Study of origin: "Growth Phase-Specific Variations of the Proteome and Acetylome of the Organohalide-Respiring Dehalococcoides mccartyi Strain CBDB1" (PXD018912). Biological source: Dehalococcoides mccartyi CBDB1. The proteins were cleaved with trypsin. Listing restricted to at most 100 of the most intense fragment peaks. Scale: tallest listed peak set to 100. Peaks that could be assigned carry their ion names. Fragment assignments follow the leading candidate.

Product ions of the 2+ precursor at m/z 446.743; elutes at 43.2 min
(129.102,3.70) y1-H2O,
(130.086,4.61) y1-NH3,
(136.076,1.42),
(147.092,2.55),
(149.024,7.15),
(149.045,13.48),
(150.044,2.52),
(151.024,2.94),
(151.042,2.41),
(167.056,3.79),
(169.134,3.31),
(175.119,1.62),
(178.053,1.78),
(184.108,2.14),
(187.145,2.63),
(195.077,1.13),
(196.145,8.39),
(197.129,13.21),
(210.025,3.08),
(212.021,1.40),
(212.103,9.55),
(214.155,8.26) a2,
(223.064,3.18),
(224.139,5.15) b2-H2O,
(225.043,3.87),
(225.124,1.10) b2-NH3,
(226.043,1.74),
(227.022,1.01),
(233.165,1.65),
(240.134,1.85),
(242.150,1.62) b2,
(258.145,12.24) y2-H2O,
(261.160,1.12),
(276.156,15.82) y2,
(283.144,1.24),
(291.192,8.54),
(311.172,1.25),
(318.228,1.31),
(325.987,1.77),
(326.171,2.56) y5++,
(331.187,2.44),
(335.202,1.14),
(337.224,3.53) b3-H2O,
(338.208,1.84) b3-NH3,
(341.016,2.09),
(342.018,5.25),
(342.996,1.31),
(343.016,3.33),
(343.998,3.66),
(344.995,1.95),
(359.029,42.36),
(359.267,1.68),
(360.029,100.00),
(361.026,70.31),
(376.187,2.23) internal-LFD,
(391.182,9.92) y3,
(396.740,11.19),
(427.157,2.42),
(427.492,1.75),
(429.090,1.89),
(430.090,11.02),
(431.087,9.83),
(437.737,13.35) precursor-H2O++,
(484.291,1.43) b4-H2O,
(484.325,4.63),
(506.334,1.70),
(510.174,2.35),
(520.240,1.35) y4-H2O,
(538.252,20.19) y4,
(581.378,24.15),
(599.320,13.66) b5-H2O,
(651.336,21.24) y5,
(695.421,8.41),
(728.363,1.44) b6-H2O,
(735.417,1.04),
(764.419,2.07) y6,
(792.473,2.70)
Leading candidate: QILFDEK
P(correct): 99%
Theoretical neutral mass: 891.4702 Da
Matched intensity: 25%
Cleavages seen: 5 of 6
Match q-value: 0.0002
Organism: Dehalococcoides mccartyi
Stretches of unproven order: E6-K7